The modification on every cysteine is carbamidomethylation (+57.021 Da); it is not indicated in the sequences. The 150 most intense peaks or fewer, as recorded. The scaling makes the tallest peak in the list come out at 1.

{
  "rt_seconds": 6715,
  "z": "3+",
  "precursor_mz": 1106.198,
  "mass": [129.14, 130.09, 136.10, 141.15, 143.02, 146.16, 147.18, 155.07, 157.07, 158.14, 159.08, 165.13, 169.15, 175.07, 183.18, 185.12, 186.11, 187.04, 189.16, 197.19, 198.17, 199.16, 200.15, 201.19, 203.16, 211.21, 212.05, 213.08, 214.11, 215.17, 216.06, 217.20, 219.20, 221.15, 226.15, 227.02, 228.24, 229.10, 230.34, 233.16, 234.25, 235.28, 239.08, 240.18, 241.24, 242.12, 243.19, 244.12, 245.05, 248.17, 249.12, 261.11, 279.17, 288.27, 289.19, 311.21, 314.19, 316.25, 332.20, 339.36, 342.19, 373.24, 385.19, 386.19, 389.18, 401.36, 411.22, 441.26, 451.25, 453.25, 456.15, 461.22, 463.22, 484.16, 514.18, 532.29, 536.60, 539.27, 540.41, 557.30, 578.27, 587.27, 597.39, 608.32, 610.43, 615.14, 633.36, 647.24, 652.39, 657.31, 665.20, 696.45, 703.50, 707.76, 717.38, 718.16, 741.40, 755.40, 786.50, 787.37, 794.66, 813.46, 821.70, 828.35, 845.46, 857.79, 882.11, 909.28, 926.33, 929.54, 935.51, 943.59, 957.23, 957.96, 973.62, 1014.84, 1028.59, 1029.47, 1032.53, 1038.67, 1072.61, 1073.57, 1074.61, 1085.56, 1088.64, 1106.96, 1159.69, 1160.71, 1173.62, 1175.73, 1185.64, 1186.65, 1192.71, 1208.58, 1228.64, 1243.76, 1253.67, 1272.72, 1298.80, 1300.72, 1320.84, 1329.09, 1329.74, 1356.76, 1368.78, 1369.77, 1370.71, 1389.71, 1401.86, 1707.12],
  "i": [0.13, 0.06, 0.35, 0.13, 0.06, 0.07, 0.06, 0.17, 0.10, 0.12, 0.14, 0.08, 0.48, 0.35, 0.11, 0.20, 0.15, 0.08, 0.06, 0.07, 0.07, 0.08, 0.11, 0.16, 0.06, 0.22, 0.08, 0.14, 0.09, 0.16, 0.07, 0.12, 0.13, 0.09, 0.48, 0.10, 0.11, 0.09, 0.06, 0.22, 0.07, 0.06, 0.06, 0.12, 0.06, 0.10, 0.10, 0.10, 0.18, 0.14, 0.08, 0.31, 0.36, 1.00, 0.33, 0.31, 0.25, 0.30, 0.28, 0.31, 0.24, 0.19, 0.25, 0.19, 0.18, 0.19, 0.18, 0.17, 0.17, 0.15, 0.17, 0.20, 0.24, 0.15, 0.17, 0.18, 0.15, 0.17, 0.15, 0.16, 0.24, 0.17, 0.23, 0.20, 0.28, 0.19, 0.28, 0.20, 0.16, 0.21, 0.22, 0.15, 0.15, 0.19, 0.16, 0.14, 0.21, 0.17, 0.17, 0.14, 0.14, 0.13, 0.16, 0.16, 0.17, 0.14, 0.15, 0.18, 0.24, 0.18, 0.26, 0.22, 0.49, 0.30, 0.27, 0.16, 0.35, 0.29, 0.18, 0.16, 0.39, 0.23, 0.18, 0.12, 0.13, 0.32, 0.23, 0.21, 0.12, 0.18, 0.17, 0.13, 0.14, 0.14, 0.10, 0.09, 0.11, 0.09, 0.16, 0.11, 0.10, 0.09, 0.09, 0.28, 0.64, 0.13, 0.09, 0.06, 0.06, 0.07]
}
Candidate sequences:
- YPAFFDMAYNALPDDGVMLLHNITGFDLR - fairly confident, 90%
Modifications: none; Molecular formula: C153H222N36O43S2; Calculated monoisotopic mass: 3315.5733 Da; Share of listed intensity explained: 21%; Backbone bonds with an ion: 10 of 28; Protein match: Cyclopropane-fatty-acyl-phospholipid synthase 1 (MSMEG_1350, A0QS49); Protein positions: 146-174; Species: Mycolicibacterium smegmatis; Precursor neutral mass: 3315.572 Da; Order not shown by the fragments: Y1-P2, F4-D6, M7-L12, P13-M18, N22-D27
Marked peaks:
136.10  imm. Y
158.14  y1-17
175.07  y1
233.16  a2
243.19  b2-18
261.11  b2
288.27  y2
314.19  b3-18
332.20  b3
451.25  a4
461.22  b4-18
532.29  y4-18
608.32  b5-18
741.40  b6
935.51  y8
957.23  y17(2+)
1072.61  y9
1073.57  y9+i
1185.64  y10
1186.65  y10+i
1298.80  y11

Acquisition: Taxonomy: Mycolicibacterium smegmatis. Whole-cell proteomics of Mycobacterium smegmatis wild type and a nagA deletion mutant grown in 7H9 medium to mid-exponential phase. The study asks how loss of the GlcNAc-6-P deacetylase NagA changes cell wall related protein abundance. The sample: material: whole cells; medium: Middlebrook 7H9; time: mid-exponential phase (OD600 0.8); genotype: wild type. The proteins had been digested by trypsin. The instrument in this experiment was Orbitrap Fusion. The fragment scans are low resolution (about ±0.5 m/z).